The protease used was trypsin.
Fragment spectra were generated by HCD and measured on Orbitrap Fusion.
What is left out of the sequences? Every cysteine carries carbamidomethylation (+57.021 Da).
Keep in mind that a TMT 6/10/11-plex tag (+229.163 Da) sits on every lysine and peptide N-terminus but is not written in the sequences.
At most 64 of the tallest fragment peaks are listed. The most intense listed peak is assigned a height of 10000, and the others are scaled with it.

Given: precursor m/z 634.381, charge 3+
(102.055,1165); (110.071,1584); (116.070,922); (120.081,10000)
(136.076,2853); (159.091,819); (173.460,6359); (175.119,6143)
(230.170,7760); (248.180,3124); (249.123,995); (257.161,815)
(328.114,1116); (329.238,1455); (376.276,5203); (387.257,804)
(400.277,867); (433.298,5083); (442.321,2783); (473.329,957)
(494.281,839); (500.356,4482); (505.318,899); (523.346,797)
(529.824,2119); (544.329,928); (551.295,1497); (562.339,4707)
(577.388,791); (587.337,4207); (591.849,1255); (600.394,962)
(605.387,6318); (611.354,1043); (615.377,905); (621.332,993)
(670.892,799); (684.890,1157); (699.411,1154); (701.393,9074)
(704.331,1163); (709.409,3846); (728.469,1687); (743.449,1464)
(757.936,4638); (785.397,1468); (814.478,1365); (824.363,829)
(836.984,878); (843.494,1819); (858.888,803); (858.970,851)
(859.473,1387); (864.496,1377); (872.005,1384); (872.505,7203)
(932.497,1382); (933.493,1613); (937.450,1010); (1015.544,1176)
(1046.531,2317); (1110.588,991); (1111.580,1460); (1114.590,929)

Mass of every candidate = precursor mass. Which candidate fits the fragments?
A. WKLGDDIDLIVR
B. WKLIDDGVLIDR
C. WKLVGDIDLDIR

WKLGDDIDLIVR, choice A. The b and y ions that match come to 13 for A, 5 for B and 4 for C.

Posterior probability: 99%
Interpreted peaks: 159.09 -> W immonium, 175.12 -> y1, 230.17 -> whole tag, 257.16 -> y2-NH3, 387.26 -> b2++, 500.36 -> y4, 529.82 -> b5++, 587.34 -> b6++, 615.38 -> y5, 701.39 -> b8++, 728.47 -> y6, 743.45 -> y11++, 757.94 -> b9++, 814.48 -> b10++, 843.49 -> y7, 1015.54 -> y9